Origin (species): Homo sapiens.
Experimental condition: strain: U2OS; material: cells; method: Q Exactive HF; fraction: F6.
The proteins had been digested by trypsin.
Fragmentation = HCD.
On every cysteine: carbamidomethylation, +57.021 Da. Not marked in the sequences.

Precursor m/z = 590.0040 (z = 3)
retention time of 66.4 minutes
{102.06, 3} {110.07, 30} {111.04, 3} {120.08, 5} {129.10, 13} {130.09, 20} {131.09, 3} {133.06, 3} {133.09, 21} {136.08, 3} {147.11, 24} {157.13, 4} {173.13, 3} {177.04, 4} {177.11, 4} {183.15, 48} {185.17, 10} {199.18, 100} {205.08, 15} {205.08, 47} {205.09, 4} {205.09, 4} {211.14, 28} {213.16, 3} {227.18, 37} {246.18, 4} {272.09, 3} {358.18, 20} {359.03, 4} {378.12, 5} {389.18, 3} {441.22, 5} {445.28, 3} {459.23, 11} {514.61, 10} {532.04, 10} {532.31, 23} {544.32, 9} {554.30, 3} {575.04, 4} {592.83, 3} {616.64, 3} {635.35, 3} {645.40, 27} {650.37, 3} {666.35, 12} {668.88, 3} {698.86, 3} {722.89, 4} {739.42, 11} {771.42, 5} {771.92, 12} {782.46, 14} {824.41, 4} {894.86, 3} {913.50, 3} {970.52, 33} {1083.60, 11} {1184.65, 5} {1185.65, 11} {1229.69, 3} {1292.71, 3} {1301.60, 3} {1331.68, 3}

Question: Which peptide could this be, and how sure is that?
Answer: ILPLM[+15.9949]TIGMHLSQAVK (confident, 99%)

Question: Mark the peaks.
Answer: a2 = 199.18 | int LP-CO = 183.15 | b2 = 227.18 | y9 = 970.52 | H immonium = 110.07 | int LP = 211.14 | y6 = 645.40 | y1 = 147.11 | y5 = 532.31 | y1-NH3 = 130.09 | int PLM[+15.9949] = 358.18 | y7 = 782.46 | y1-H2O = 129.10 | y12++ = 666.35 | int PLM[+15.9949]T = 459.23 | y14-CH4SO++ = 739.42 | y10 = 1083.60 | y14+++ = 514.61 | y11 = 1184.65 | y14++ = 771.42 | y2 = 246.18 | y13++ = 722.89 | y8 = 913.50 | y11++ = 592.83 | y12 = 1331.68 | y4 = 445.28